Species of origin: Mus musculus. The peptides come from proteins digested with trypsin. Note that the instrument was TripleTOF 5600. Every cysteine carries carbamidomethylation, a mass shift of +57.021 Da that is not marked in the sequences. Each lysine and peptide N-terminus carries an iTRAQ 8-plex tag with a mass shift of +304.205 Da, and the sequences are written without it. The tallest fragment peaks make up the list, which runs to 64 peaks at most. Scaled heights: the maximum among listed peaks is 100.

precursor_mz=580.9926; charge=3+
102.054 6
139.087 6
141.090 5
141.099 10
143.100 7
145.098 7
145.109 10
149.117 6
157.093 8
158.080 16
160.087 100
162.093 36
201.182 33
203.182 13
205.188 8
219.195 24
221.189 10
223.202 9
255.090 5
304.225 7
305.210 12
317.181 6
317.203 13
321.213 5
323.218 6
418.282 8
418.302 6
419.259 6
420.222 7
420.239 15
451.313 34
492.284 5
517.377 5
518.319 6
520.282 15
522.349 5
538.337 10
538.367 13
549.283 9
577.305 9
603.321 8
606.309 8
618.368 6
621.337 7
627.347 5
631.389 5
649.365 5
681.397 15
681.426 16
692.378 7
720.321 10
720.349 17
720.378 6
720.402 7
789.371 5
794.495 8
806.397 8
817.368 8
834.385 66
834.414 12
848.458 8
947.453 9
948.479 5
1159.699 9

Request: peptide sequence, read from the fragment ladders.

Charge 3+ and m/z 580.9926 put the neutral mass of the precursor at 1739.956 Da.

Beginning at water plus a proton (19.018), read the y ions from the C-terminus:
y1 451.313: +432.295 = K(+304.21)
y3 681.397: +230.084 = a mass that would fit E + T
y4 794.495: +113.098 = L/I
From: last y ion; to: whole peptide (MH+); difference: 946.47 = a stretch of undetermined residues

b ladder (N-terminus first), start = proton (1.007):
b1 420.239: +419.232 = D with the terminal +304.21
b2 549.283: +129.044 = E
b3 606.309: +57.026 = G
b4 720.349: +114.040 = N
b5 834.385: +114.036 = N

From b 834.385, y 794.495 and the neutral mass: 113.09 = L/I

Sequence with mass gaps: DEGNNLL<230.084>K. I and L are not distinguished.

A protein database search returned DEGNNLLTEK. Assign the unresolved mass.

230.084: TE, 230.090 by calculation
Whole peptide: calculated 1739.952 Da, measured 1739.956.

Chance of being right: 0.99
Peak assignments:
451.313 y1
681.397 y3
794.495 y4
420.239 b1
549.283 b2
606.309 b3
720.349 b4
834.385 b5
817.368 b5-NH3
806.397 a5
102.054 imm(E)
305.210 intact tag